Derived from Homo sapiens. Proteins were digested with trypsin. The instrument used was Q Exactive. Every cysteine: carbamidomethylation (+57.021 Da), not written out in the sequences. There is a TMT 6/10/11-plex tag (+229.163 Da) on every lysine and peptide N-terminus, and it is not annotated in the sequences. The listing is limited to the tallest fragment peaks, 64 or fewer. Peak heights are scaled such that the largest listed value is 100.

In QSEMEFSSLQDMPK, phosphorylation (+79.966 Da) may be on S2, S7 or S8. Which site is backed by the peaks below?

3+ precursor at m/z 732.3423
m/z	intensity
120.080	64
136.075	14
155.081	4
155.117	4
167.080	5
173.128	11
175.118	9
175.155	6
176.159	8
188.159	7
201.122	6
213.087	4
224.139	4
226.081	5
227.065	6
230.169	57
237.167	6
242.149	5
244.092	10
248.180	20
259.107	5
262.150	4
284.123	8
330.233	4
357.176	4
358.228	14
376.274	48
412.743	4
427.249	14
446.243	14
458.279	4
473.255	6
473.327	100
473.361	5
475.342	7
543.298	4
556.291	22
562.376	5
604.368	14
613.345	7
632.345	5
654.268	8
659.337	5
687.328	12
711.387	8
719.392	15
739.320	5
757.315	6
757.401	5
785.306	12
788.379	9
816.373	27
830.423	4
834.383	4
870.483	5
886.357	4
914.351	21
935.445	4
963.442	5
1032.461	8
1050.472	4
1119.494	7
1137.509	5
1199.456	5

Site: S2. Peptide: QS[Phospho]EMEFSSLQDMPK. S2 fits b3+ at 654.268, b4+ at 785.306 and b5+ at 914.351; the alternative, S7, fails to. Evidence: b3+ at 654.268, b4+ at 785.306 and b5+ at 914.351. Fits S2. Does not fit S8.

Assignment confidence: almost certain, 99%
Ions assigned:
* 120.08 = imm(F)
* 173.13 = internal SL-CO
* 201.12 = internal SL
* 230.17 = tag ion
* 237.17 = y2++
* 242.15 = internal LQ
* 244.09 = internal QD
* 330.23 = a1+
* 357.18 = internal LQD
* 358.23 = b1+
* 376.27 = y1+
* 427.25 = b2-H3PO4+
* 473.33 = y2+
* 556.29 = b3-H3PO4+
* 604.37 = y3+
* 654.27 = b3+
* 687.33 = b4-H3PO4+
* 719.39 = y4+
* 757.32 = a4+
* 785.31 = b4+
* 816.37 = b5-H3PO4+
* 830.42 = y5-NH3+
* 886.36 = a5+
* 914.35 = b5+
* 963.44 = b6-H3PO4+
* 1050.47 = b7-H3PO4+
* 1137.51 = b8-H3PO4+